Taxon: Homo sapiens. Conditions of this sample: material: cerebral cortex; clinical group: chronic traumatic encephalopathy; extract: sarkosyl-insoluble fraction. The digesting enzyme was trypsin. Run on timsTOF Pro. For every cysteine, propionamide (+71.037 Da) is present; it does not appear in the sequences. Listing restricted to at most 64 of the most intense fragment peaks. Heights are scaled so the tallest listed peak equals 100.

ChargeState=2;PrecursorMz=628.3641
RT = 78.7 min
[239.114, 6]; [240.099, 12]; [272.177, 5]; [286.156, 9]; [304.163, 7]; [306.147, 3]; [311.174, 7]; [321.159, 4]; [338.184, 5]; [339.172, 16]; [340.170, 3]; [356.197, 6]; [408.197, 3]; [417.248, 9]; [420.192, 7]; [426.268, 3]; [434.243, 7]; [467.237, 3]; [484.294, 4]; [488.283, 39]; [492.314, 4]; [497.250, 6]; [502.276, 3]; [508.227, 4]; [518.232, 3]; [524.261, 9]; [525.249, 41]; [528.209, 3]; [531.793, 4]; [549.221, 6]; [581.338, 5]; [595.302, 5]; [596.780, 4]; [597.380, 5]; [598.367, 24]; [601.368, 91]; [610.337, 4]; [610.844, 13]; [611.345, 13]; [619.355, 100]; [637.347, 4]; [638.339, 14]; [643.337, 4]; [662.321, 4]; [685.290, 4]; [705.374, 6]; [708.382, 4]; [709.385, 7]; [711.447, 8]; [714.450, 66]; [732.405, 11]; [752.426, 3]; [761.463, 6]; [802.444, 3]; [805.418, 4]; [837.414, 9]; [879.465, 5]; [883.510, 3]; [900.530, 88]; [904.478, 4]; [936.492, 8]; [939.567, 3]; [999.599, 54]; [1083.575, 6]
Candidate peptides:
1) QQVWLLALER - 99%
Mods: none
Formula: C58H94N16O15
Monoisotopic mass: 1254.7085 Da
Precursor error: +4.1 ppm
Backbone bonds with an ion: 7 of 9
Measured neutral mass: 1254.714 Da
Cleavage: one end was not made by the enzyme
Residues the ladder does not order: E9-R10
Fragment annotation:
m/z 239.114: b2-H2O+
m/z 240.099: b2-NH3+
m/z 286.156: y2-H2O+
m/z 304.163: y2+
m/z 338.184: b3-H2O+
m/z 356.197: b3+
m/z 417.248: y3+
m/z 484.294: int. WLLA
m/z 488.283: y4+
m/z 524.261: b4-H2O+
m/z 525.249: b4-NH3+
m/z 601.368: y5+
m/z 619.355: precursor-H2O++
m/z 637.347: b5-H2O+
m/z 638.339: b5-NH3+
m/z 714.450: y6+
m/z 883.510: y7-NH3+
m/z 900.530: y7+
m/z 999.599: y8+